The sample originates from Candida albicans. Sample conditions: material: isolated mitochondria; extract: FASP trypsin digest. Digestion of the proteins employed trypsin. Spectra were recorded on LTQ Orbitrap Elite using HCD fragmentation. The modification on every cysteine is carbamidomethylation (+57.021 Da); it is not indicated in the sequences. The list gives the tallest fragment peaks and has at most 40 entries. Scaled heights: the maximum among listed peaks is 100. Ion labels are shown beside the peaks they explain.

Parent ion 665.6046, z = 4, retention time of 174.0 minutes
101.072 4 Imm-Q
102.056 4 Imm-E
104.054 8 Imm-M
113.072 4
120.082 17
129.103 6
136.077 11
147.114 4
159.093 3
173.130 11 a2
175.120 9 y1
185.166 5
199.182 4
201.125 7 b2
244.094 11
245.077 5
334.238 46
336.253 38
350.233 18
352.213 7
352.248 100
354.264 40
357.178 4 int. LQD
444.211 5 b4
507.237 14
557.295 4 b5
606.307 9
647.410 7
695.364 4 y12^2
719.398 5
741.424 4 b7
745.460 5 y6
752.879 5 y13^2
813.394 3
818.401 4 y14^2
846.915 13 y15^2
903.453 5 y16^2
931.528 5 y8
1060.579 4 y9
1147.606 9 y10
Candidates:
1. SLQDIIAILGMDELSEADKLTVER [99%]
Mass error: +4.0 ppm
Share of listed intensity explained: 24%
Bonds covered: 14 of 23
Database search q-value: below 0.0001
Species: Candida albicans